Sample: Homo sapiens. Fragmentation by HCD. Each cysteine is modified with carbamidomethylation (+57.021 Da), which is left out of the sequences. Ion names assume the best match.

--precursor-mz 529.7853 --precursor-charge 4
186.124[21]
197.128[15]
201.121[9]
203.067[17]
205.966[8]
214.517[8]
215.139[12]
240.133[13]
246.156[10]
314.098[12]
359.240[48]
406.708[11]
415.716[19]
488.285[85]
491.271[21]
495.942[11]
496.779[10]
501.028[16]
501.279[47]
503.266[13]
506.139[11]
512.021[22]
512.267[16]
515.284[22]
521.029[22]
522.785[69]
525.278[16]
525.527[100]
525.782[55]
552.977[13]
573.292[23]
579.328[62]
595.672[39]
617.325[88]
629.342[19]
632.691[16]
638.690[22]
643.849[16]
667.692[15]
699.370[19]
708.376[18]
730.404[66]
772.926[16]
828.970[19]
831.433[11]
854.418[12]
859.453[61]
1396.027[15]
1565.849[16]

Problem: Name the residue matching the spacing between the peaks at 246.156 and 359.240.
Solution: gap=113.084; residue=leucine or isoleucine (L/I); residue mass=113.084

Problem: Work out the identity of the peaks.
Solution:
246.156	y(2)
359.240	y(3)
488.285	y(4)
617.325	y(5)
730.404	y(6)
859.453	y(7)
522.785	y(9)++
579.328	y(10)++
643.849	y(11)++
708.376	y(12)++
515.284	y(13)+++
828.970	y(14)++
552.977	y(14)+++
595.672	y(15)+++
638.690	y(16)+++
667.692	y(17)+++
501.028	y(17)++++
203.067	b(2)
573.292	b(5)
415.716	b(7)++
629.342	b(11)++
699.370	y(12)-H2O++
314.098	b(3)-H2O
406.708	b(7)-H2O++
525.278	precursor-H2O++++
525.527	precursor-NH3++++
186.124	int(GK)
525.782	precursor-NH3++++ iso1

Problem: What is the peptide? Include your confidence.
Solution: DSEKLKEEIGKELEELRA
Certainty: 0.99
Other possibilities: none